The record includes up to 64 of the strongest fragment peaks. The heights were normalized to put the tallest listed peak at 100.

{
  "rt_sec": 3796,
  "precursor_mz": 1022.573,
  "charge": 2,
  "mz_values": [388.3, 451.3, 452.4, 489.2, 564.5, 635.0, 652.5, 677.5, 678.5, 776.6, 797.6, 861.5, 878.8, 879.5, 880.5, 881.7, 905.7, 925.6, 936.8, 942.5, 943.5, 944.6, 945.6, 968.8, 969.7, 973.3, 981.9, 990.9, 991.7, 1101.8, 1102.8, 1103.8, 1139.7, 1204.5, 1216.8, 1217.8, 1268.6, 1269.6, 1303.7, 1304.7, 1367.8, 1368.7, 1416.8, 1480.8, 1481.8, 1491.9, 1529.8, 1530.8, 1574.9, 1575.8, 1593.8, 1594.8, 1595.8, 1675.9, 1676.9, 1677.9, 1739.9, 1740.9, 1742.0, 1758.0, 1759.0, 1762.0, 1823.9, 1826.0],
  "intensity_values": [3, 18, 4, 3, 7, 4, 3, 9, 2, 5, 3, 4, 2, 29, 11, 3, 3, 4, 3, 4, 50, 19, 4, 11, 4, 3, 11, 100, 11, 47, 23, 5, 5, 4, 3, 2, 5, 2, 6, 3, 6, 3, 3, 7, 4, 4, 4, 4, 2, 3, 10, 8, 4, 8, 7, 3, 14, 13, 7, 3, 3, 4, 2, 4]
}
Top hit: [iTRAQ8plex]-TM[Oxidation]STSDPVEVLIK[iTRAQ8plex] [99%]
Elemental formula: C75[13C]14H154N20[15N]2O29S | Intensity explained: 45% | Cleavages seen: 9 of 12 | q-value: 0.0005 | Protein match: Protein LYRIC (Mtdh, Q9Z1W6) | Residues: 491-503 | Precursor neutral mass: 2043.131 Da | Order not fixed by the main ion series: T1-M2, S3-T4, P7-V8
Marked peaks: b6 at 943.5 | y7 at 1101.8 | y7 M+1 at 1102.8 | b6 M+1 at 944.6 | y1 at 451.3 | b12 at 1593.8 | y3 at 677.5 | b12 M+1 at 1594.8 | y2 at 564.5 | b11 at 1480.8 | b10 at 1367.8 | b9 at 1268.6 | b8 at 1139.7 | y4 at 776.6 | b6-18 at 925.6 | y1 M+1 at 452.4 | y11 at 1491.9 | b11 M+1 at 1481.8 | y9^2 at 652.5 | b10 M+1 at 1368.7 | b12-18 at 1575.8 | y5 at 905.7 | y8 at 1216.8 | b9 M+1 at 1269.6 | y3 M+1 at 678.5 | y8 M+1 at 1217.8

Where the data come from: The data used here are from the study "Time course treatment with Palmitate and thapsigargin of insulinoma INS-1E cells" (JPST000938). Organism: Rattus rattus. The sample: material: INS-1E insulinoma cells; strain: INS-1E. The proteins had been digested by trypsin. Fragmentation by CID; spectra measured on LTQ Orbitrap Velos. The fragment scans are low resolution (about ±0.5 m/z).